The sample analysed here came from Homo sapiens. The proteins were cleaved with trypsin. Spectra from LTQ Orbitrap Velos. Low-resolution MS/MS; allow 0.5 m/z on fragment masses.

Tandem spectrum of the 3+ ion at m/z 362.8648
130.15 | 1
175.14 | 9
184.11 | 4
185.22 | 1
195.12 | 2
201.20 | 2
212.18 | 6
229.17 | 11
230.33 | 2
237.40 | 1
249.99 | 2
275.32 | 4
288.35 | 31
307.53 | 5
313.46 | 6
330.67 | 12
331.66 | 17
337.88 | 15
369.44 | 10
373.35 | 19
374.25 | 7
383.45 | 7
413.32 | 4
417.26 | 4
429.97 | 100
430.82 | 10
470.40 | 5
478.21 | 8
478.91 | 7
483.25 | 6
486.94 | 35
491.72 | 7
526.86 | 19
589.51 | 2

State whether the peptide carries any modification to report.
No.

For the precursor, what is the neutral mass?
The neutral mass is 1085.573 Da, from (m/z − 1.00728) × 3.

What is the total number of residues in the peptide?
Residue count: 8.

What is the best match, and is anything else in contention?
1) NNLRDWLR, probability 0.90
2) EEGGNLGGLIK, probability 0.05

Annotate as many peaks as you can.
175.14	y_1
212.18	b_2-NH3
229.17	b_2
288.35	y_2
307.53	b_5++
373.35	y_5++
429.97	y_6++
486.94	y_7++

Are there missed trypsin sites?
No cut occurred after R4, so the count is 1.

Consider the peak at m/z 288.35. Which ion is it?
m/z 288.35 represents y_2, namely the last 2 residues (LR), charge 1+.